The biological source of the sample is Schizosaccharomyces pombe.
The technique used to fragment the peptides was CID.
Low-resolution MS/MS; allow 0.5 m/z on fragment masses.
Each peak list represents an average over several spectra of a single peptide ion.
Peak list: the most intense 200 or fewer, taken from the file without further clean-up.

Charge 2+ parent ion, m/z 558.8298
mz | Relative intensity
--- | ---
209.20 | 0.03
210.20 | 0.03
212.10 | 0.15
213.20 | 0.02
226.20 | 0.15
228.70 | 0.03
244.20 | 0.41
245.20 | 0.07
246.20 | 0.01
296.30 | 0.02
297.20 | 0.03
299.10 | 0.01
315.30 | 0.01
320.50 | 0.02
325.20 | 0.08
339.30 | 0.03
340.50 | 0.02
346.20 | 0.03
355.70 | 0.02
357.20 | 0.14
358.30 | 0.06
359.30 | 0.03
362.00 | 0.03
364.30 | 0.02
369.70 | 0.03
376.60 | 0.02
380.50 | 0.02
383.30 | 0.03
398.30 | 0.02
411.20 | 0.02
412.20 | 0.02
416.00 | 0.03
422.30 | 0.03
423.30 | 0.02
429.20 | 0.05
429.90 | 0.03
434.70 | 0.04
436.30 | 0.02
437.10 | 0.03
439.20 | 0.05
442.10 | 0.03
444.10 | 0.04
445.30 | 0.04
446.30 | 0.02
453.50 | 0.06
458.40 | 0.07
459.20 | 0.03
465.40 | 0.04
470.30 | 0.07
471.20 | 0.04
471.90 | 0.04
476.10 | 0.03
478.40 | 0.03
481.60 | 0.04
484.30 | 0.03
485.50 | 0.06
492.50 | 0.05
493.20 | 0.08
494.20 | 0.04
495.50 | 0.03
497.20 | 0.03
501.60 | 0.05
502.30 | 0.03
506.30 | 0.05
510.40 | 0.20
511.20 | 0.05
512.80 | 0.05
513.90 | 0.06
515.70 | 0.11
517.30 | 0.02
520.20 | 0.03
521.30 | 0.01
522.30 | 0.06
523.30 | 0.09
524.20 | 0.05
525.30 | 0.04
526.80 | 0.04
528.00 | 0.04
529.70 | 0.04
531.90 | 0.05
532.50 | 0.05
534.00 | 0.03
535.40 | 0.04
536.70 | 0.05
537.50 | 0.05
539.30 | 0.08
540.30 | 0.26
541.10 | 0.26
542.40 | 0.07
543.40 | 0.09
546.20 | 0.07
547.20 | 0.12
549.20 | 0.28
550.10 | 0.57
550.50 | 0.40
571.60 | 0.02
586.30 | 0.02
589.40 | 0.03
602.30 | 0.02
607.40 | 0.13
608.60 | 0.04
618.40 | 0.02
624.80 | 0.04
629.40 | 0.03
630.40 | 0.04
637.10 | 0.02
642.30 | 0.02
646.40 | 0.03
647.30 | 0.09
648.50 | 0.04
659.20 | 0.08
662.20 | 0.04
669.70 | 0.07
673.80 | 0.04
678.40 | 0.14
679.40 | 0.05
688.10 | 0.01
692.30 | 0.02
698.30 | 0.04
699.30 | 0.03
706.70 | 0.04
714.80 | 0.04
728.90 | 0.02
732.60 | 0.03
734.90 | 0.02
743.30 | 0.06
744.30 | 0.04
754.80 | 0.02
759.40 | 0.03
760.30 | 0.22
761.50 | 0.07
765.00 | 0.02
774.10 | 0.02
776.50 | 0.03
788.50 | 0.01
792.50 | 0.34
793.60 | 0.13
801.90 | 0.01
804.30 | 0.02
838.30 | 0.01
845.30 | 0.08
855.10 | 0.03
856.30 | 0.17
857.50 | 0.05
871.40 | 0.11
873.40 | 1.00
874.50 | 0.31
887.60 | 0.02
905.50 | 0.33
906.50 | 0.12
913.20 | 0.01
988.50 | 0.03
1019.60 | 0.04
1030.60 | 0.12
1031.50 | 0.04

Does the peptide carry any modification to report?
None to report.

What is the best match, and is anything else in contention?
PNINAHLLPK
Assignment confidence: secure
Could also be: none close

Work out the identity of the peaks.
244.20 is y2; 357.20 is y3; 470.30 is y4; 607.40 is y5; 678.40 is y6; 792.50 is y7; 905.50 is y8; 1019.60 is y9; 212.10 is b2; 325.20 is b3; 439.20 is b4; 647.30 is b6; 760.30 is b7; 873.40 is b8; 226.20 is y2-H2O; 493.20 is b5-NH3; 297.20 is a3; 510.40 is y9++ or b5; 550.10 is precursor-H2O++; 608.60 is y5 iso1; 679.40 is y6 iso1; 793.60 is y7 iso1; 874.50 is b8 iso1; 906.50 is y8 iso1

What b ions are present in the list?
b2, b3, b4, b6, b7 and b8.

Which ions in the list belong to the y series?
y2, y3, y4, y5, y6, y7, y8 and y9.

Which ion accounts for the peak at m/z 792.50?
The ion y7 gives the peak at m/z 792.50; it corresponds to the last 7 residues (NAHLLPK), charge 1+.